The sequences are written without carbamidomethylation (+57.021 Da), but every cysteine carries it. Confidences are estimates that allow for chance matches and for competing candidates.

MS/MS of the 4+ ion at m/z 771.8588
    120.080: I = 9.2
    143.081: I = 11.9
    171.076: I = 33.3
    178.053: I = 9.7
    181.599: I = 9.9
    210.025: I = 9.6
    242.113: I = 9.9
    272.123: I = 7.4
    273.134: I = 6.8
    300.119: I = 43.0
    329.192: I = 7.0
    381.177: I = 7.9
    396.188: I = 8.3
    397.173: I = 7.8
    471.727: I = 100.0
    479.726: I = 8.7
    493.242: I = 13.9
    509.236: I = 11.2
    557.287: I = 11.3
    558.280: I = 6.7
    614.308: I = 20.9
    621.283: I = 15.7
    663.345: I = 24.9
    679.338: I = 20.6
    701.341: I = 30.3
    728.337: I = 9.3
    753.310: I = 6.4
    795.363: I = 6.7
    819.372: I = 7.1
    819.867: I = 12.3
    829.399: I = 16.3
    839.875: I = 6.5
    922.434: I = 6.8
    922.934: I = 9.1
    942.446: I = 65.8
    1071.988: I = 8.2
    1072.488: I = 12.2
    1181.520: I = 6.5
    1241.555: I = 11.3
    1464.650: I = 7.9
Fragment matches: 329.192 (y3 +GPR), 557.287 (y5 +PM), 614.308 (y6 +G), 701.341 (y7 +S), 829.399 (y9 +GA), 942.446 (y10 +P[Oxidation]), 471.727 (y10^2+), 1241.555 (y13 +P[Oxidation]GE), 621.283 (y13^2+), 819.372 (y17^2+), 663.345 (b8), 143.081 (internal P[Oxidation]G-CO), 171.076 (internal P[Oxidation]G), 242.113 (internal GAP[Oxidation]), 300.119 (internal P[Oxidation]GE), 396.188 (internal P[Oxidation]GPQ), 397.173 (internal PP[Oxidation]GE), 493.242 (internal P[Oxidation]GPPGA), 120.080 (Imm-F), 819.867 (y17^2+ 13C)
Leading candidate: GLP[Oxidation]GPPGAP[Oxidation]GPQGFQGPP[Oxidation]GEP[Oxidation]GEP[Oxidation]GASGPMGPR
Certainty: 0.25
Also possible: GLP[Oxidation]GPP[Oxidation]GAP[Oxidation]GPQGFQGPPGEP[Oxidation]GEP[Oxidation]GASGPMGPR 0.10; none of these 0.65
Same sequence; the site is what is uncertain.
Measured neutral mass: 3083.406 Da

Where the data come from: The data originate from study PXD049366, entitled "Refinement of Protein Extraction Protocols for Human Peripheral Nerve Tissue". Species: Homo sapiens. Digestion enzyme: trypsin. Fragmentation was carried out by HCD, with Orbitrap Eclipse as the instrument.